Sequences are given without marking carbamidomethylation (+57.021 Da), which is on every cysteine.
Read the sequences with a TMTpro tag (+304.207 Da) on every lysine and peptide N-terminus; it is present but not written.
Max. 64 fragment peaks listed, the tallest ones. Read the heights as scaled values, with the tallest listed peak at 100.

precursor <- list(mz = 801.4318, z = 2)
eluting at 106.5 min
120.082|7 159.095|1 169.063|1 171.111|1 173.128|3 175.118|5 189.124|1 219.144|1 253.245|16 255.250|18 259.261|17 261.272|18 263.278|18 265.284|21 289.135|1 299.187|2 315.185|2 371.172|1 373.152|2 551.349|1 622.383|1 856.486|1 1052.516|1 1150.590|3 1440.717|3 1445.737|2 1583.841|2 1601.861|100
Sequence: FVAFSGEGQSLR
Confidence: 0.90
Mods: only the fixed ones; Chemical formula: C66[13C]7H113N17[15N]2O21; Theoretical neutral mass: 1600.8534 Da; Intensity explained: 47%; Backbone bonds with an ion: 5 of 11; Taxon: Cricetulus griseus; Measured neutral mass: 1600.849 Da; Order taken from the database: F4-S5, G6-L11
Fragment annotation:
| m/z | ion |
|---|---|
| 120.082 | F immonium |
| 175.118 | y1+ |
| 551.349 | b2+ |
| 622.383 | b3+ |
| 856.486 | b5+ |
| 1150.590 | y11+ |
| 1601.861 | precursor+ |

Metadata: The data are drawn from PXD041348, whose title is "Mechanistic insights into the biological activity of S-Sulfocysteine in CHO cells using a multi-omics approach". The sample originates from Cricetulus griseus. The sample: run type: fraction series; strain: CHO-K1 GS; material: cells; extract: tryptic peptides, high pH reversed-phase fraction; fraction: fraction 3. Digestion was done with trypsin. These spectra were measured on timsTOF Pro.